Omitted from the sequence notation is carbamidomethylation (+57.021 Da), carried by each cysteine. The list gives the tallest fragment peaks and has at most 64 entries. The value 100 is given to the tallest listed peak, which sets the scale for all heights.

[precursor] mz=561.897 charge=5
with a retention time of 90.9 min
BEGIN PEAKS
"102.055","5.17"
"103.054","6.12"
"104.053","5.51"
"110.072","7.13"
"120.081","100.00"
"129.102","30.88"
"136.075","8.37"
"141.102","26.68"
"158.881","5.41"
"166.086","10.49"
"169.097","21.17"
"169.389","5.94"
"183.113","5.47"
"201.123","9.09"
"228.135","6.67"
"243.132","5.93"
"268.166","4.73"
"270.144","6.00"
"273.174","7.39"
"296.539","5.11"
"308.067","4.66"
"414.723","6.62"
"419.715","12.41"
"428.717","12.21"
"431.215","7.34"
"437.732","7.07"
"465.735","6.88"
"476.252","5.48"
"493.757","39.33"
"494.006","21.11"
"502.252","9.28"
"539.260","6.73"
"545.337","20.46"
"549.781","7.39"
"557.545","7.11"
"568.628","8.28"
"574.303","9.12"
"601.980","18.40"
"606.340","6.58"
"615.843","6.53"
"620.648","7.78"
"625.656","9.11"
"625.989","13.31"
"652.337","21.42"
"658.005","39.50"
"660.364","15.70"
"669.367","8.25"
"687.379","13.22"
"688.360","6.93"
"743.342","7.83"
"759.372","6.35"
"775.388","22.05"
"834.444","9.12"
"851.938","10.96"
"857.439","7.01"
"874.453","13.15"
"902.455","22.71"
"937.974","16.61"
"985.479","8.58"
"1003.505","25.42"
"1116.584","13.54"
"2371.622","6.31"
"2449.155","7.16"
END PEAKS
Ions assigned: imm(E) 102.055, imm(M) 104.053, imm(F) 120.081, int PA-28 141.102, int PA 169.097, int IS-18 183.113, int IS 201.123, int IE 243.132, int PAT 270.144, y4^2+ 273.174, y7^2+ 437.732, y8^2+ 502.252, y4 545.337, y9-18^2+ 549.781, y15^3+ 601.980, y10-18^2+ 606.340, y16^3+ 625.656, y16^3+ isotope 625.989, y17^3+ 658.005, y5 660.364, b6-18 669.367, b6 687.379, y6 775.388, b7 834.444, y14^2+ 851.938, y7-17 857.439, y7 874.453, y15^2+ 902.455, y16^2+ 937.974, y8-18 985.479, y8 1003.505, y9 1116.584
Best hit: MKLNISFPATGCQKLIEVDDERKL
Assignment confidence: 0.90
Modified residues: only the fixed ones
Calculated monoisotopic mass: 2804.4565 Da
Intensity explained: 62%
Bonds covered: 11 of 23
From protein: Small ribosomal subunit protein eS6 (RPS6, P62753)
Protein's organism: Homo sapiens
Observed mass: 2804.449 Da
Stretches of unproven order: M1-S6, G11-L15, E21-L24

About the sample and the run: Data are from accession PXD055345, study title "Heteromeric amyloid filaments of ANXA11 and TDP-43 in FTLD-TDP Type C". The specimen is from Homo sapiens. Experimental condition: material: prefrontal cortex, sarkosyl-insoluble filament extract; clinical group: FTLD-TDP type C; extract: sarkosyl-insoluble, chymotrypsin digest; fraction: 5. Enzyme: chymotrypsin. Spectra were acquired by HCD fragmentation; the instrument was Q Exactive Plus.